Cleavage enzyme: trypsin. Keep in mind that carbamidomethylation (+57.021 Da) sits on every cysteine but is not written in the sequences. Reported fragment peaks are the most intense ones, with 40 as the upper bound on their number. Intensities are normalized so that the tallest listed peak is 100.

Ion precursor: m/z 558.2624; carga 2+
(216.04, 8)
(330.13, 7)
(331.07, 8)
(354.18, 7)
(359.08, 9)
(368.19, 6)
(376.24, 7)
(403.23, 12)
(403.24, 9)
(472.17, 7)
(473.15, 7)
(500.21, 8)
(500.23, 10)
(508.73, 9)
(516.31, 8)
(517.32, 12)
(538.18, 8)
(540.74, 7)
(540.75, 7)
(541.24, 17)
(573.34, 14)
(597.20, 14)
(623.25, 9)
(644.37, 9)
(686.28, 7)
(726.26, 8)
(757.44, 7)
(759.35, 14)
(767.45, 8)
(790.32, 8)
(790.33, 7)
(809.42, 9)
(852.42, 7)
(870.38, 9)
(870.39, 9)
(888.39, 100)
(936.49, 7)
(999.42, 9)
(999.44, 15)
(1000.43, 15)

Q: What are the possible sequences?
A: VQEY(+79.97)LEVR (confident)

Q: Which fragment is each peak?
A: 403.23 (y3), 516.31 (y4), 759.35 (y5), 888.39 (y6), 508.73 (y7 2+), 870.38 (y6-H2O), 999.42 (y7-NH3), 500.21 (y7-NH3 2+), 216.04 (immonium Y(ph))

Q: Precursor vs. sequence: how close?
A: By calculation the m/z is 558.2603, which means an error of +3.8 ppm.

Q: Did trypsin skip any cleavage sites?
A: None present.

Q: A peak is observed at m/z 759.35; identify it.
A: m/z 759.35 represents y5, namely the last 5 residues (YLEVR), charge 1+.